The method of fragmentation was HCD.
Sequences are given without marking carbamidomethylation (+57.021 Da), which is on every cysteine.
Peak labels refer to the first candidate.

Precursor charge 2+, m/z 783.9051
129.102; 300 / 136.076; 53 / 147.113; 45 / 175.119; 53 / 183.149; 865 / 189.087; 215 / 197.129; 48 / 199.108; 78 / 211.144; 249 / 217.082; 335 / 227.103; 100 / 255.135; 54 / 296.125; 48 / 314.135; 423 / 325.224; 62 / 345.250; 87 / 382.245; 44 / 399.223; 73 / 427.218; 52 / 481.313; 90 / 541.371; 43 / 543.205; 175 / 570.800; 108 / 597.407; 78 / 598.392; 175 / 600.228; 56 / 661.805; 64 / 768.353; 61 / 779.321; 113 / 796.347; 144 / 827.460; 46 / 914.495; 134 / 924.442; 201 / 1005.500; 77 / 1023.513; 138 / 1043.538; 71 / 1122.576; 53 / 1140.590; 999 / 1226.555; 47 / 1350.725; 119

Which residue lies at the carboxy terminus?
V, valine.

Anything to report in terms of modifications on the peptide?
Negative.

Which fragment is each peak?
345.250 y3 +KVV; 541.371 y5 +PV; 598.392 y6 +G; 827.460 y8 +ND; 914.495 y9 +S; 1043.538 y10 +E; 1140.590 y11 +P; 570.800 y11^2; 1350.725 y13 +PI; 217.082 b2 +SE; 314.135 b3 +P; 427.218 b4 +I; 1122.576 y11-H2O; 296.125 b3-H2O; 189.087 a2; 399.223 a4; 183.149 int. PI-CO; 197.129 int. PV; 199.108 int. EP-CO; 211.144 int. PI; 227.103 int. EP; 325.224 int. PVK; 382.245 int. GPVK; 543.205 int. PESND; 600.228 int. PESNDG

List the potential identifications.
SEPIPESNDGPVKVV
Confidence in the match: secure, 99%
Also possible: none found

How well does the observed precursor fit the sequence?
A theoretical m/z of 783.9041 puts the error at +1.2 ppm.

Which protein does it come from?
Protein disulfide-isomerase A3 (PDIA3, P30101), residues 367 to 381.

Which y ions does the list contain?
y3, y5, y6, y8, y9, y10, y11 and y13.

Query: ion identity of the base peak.
m/z 1140.590 = y11; the last 11 residues (PESNDGPVKVV), charge 1+.